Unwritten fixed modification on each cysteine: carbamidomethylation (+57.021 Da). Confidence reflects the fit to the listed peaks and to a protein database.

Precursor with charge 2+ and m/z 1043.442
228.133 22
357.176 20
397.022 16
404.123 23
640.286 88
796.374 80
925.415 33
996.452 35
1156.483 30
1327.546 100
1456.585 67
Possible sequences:
1. LNECLEGNCAEGVGMNYR - 0.99
Modified residues: only the fixed ones; Monoisotopic mass: 2084.8714 Da; Matched intensity: 97%; Backbone bonds with an ion: 9 of 17; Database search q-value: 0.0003; Species: Bos taurus; Observed mass: 2084.869 Da
Labelled peaks:
ion	m/z
y12	1327.546
y5	640.286
y7	796.374
y13	1456.585
y9	996.452
y8	925.415
y10	1156.483
internal NEC	404.123
b2	228.133
b3	357.176

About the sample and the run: The specimen is from Bos taurus. Cells incubated 12 h in RPMI with 20% EV-depleted FCS; EV isolated from supernatant by ultracentrifugation, trypsin-digested; nanoLC-MS/MS on Q Exactive HF with Ultimate 3000; label-free quantification in Progenesis QI, Mascot search. Protein digestion was performed with trypsin.